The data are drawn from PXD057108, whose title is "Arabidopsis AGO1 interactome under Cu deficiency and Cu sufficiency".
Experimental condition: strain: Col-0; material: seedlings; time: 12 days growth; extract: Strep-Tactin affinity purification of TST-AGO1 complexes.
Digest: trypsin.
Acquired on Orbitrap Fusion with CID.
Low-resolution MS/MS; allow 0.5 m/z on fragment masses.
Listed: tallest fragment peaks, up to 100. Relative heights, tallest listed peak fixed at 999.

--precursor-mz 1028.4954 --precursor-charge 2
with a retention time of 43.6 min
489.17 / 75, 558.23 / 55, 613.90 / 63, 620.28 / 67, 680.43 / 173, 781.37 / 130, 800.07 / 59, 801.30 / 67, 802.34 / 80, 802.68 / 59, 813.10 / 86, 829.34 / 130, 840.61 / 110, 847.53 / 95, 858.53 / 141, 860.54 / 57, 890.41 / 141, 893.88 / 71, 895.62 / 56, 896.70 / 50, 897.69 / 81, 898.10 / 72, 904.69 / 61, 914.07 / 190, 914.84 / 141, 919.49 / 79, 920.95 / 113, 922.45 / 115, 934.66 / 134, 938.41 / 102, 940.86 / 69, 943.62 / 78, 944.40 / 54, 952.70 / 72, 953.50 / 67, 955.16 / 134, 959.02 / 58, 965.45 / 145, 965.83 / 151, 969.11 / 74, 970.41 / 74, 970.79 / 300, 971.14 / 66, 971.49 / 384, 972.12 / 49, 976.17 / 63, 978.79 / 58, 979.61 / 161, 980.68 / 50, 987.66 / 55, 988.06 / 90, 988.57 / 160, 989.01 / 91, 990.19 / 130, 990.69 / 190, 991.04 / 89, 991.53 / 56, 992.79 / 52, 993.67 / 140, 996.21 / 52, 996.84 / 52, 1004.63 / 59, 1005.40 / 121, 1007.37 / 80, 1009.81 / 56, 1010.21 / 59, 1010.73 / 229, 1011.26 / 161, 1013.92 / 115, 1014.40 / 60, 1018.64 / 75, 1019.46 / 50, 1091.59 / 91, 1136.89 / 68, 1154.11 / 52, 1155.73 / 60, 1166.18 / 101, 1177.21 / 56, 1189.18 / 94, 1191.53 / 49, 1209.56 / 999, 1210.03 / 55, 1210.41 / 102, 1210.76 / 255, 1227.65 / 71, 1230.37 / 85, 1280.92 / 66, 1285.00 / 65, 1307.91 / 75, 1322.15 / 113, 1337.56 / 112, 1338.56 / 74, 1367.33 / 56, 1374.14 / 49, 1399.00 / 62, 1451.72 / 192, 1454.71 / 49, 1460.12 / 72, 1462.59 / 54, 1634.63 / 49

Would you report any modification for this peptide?
Yes, it is modified: oxidation on M10.

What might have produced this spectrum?
VLQTYNGAPM[Oxidation]PSTEQTFR
Confidence: very strong
Not ruled out: none

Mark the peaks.
  680.43 y5
  781.37 y6
  847.53 b8
  858.53 y15(2+)
  922.45 y16(2+)
  965.45 y8
  1091.59 b10
  1191.53 y10-18
  1209.56 y10
  1337.56 y12
  1338.56 y12+i
  1451.72 y13

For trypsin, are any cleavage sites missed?
None present.